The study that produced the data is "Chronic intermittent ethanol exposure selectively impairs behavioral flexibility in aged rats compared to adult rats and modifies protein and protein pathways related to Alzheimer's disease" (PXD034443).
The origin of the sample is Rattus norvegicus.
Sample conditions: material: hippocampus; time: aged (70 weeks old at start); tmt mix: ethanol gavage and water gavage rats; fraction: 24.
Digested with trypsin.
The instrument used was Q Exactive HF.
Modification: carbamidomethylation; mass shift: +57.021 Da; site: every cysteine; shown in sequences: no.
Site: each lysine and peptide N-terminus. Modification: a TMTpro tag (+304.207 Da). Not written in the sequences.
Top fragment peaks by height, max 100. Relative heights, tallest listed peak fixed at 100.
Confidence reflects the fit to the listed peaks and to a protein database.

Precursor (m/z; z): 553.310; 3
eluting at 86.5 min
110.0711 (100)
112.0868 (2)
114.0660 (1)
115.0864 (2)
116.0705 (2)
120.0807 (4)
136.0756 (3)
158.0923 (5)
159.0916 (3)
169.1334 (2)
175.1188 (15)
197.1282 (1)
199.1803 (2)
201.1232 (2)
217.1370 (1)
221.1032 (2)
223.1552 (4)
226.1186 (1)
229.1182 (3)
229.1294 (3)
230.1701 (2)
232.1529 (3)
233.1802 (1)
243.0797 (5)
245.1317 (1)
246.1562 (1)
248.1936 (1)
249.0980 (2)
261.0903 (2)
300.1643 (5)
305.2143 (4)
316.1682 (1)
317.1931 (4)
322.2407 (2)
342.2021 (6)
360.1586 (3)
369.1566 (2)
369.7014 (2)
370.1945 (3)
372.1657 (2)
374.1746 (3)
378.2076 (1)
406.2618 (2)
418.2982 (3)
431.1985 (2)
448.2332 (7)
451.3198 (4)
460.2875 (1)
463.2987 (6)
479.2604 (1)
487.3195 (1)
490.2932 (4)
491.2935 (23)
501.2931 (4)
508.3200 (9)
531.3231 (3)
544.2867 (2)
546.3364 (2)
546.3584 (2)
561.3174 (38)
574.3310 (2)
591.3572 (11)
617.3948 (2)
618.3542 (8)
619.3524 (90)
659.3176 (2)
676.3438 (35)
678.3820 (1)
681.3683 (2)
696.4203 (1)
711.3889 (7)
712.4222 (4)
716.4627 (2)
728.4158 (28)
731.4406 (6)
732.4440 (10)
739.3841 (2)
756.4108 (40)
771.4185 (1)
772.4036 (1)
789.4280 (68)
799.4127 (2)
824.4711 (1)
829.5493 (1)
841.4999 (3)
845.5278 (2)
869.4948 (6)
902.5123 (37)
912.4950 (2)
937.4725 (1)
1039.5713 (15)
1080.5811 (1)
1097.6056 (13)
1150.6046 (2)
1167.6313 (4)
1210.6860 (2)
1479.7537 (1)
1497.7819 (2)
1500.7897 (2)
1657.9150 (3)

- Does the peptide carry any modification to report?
  Modifications to report: none.

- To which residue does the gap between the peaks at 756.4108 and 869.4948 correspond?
  A residue mass of 113.0841, that of leucine or isoleucine (L/I), matches the observed gap of 113.0840.

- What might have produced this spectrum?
  - WQHLLDLMAAR 99%

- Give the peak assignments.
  [(110.0711, "imm. H"), (619.3524, "b2"), (789.4280, "y7"), (756.4108, "b3"), (561.3174, "y5"), (902.5123, "y8"), (676.3438, "y6"), (728.4158, "a3"), (491.2935, "b1"), (1039.5713, "y9"), (175.1188, "y1"), (1097.6056, "b6"), (591.3572, "a2"), (448.2332, "y4"), (869.4948, "b4"), (342.2021, "int LLD"), (463.2987, "a1"), (300.1643, "y3-17"), (158.0923, "y1-17"), (305.2143, "whole tag"), (1167.6313, "y10"), (317.1931, "y3"), (159.0916, "imm. W"), (229.1294, "y2-17"), (370.1945, "b3-17^2"), (841.4999, "a4"), (1657.9150, "parent"), (229.1182, "int LD"), (360.1586, "int DLM"), (431.1985, "int DLMA"), (1150.6046, "y10-17"), (659.3176, "y6-17"), (1210.6860, "b7"), (369.7014, "b3-18^2"), (112.0868, "imm. R-17"), (544.2867, "y5-17"), (201.1232, "int LD-28"), (739.3841, "b3-17"), (316.1682, "int LMA"), (217.1370, "int LM-28"), (1080.5811, "b6-17"), (479.2604, "int HLLD"), (246.1562, "y2"), (245.1317, "int LM"), (771.4185, "y7-18"), (772.4036, "y7-17")]